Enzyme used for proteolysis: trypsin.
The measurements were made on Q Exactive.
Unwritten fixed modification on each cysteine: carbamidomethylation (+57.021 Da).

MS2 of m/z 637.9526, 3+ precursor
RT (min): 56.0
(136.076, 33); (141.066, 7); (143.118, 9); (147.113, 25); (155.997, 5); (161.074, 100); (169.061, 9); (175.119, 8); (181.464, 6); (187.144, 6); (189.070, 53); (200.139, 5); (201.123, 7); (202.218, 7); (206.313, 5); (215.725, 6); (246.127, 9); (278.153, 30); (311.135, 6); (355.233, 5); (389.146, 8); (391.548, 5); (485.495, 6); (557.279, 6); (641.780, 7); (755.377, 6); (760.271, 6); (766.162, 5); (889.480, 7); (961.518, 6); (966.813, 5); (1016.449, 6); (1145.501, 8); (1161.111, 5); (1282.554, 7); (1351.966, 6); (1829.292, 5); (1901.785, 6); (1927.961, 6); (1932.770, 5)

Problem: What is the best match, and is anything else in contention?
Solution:
1) GMEAAGIHETCYNSIMK | almost certain

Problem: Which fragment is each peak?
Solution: y1 at 147.113, y2 at 278.153, y6 at 755.377, y8 at 1016.449, y9 at 1145.501, y10 at 1282.554, y10(2+) at 641.780, b2 at 189.070, b4 at 389.146, a2 at 161.074, SI internal at 201.123, imm Y at 136.076

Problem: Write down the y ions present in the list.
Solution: y1, y2, y6, y8, y9 and y10.

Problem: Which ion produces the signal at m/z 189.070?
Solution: m/z 189.070 is assigned as b2, that is, the first 2 residues (GM), charge 1+.